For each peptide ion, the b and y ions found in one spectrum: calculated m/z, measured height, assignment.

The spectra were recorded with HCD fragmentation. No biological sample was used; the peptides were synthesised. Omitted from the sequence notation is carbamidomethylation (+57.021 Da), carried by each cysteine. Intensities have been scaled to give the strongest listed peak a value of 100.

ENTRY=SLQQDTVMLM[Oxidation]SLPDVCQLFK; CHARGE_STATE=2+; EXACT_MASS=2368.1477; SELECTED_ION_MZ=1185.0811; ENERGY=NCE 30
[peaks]
pk 1597.779 16 "y13"
pk 1466.738 17 "y12"
pk 1353.654 18 "y11"
pk 1206.619 20 "y10"
pk 1119.587 12 "y9"
pk 1006.503 100 "y8"
pk 794.423 23 "y6"
pk 772.384 6 "b7"
pk 695.354 22 "y5"
pk 572.267 13 "b5"
pk 457.241 4 "b4"
pk 329.182 15 "b3"
pk 294.181 7 "y2"
pk 201.123 8 "b2"

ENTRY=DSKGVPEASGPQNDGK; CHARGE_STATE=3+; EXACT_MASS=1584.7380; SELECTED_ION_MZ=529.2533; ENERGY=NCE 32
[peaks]
pk 873.406 29 "y9"
pk 802.369 76 "y8"
pk 784.384 23 "b8"
pk 715.337 51 "y7"
pk 713.346 69 "b7"
pk 658.315 90 "y6"
pk 628.299 12 "y13++"
pk 561.263 19 "y5"
pk 550.254 17 "y11++"
pk 487.251 100 "b5"
pk 436.211 12 "b9++"
pk 433.204 26 "y4"
pk 401.688 23 "y8++"
pk 388.183 11 "b4"
pk 358.172 31 "y7++"
pk 357.177 11 "b7++"
pk 329.661 94 "y6++"
pk 319.161 11 "y3"
pk 292.656 17 "b6++"
pk 204.134 37 "y2"
pk 147.113 43 "y1"

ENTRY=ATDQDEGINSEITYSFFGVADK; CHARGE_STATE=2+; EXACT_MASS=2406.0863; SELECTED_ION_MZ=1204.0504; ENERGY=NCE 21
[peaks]
pk 1918.834 21 "b17"
pk 1747.854 45 "y16"
pk 1577.748 100 "y14"
pk 1537.665 25 "b14"
pk 1463.705 50 "y13"
pk 1376.673 12 "y12"
pk 1273.554 42 "b12"
pk 1247.631 46 "y11"
pk 1160.470 11 "b11"
pk 1134.547 87 "y10"
pk 1118.008 13 "y20++"
pk 1060.495 30 "y19++"
pk 1033.499 53 "y9"
pk 1031.428 8 "b10"
pk 944.396 15 "b9"
pk 870.436 92 "y8"
pk 830.353 51 "b8"
pk 783.404 25 "y7"
pk 660.247 34 "b6"
pk 636.335 28 "y6"
pk 531.205 16 "b5"
pk 489.267 44 "y5"
pk 333.177 60 "y3"
pk 262.140 10 "y2"

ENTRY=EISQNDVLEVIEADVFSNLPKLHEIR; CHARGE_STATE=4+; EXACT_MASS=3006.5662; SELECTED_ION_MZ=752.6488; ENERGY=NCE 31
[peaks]
pk 1353.764 21 "y11"
pk 1206.695 27 "y10"
pk 1055.071 15 "y18++"
pk 1005.620 13 "y8"
pk 899.447 27 "b8"
pk 892.536 92 "y7"
pk 884.473 60 "y15++"
pk 819.952 57 "y14++"
pk 786.363 8 "b7"
pk 784.433 44 "y13++"
pk 726.920 32 "y12++"
pk 677.385 56 "y11++"
pk 667.389 16 "y5"
pk 603.851 21 "y10++"
pk 554.305 25 "y4"
pk 446.772 13 "y7++"
pk 417.246 13 "y3"
pk 288.203 30 "y2"
pk 243.134 100 "b2"
pk 175.119 57 "y1"

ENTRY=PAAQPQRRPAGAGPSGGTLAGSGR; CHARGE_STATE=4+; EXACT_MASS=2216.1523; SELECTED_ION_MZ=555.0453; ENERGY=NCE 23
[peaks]
pk 885.972 13 "b19++"
pk 862.438 1 "y10"
pk 829.430 65 "b18++"
pk 778.906 20 "b17++"
pk 775.406 2 "y9"
pk 750.395 7 "b16++"
pk 721.884 7 "b15++"
pk 718.384 1 "y8"
pk 707.374 3 "y23+++"
pk 683.695 4 "y22+++"
pk 662.680 1 "b22+++"
pk 661.363 3 "y7"
pk 633.670 3 "b21+++"
pk 629.842 6 "b13++"
pk 614.662 26 "b20+++"
pk 590.983 23 "b19+++"
pk 584.979 34 "y19+++"
pk 560.315 23 "y6"
pk 553.289 44 "b18+++"
pk 519.606 12 "b17+++"
pk 500.599 3 "b16+++"
pk 481.592 5 "b15+++"
pk 447.231 100 "y5"
pk 420.230 1 "b13+++"
pk 376.194 82 "y4"
pk 359.696 1 "y8++"
pk 331.185 4 "y7++"
pk 319.172 6 "y3"
pk 280.661 17 "y6++"
pk 232.140 2 "y2"
pk 224.119 5 "y5++"
pk 175.119 1 "y1"
pk 169.097 1 "b2"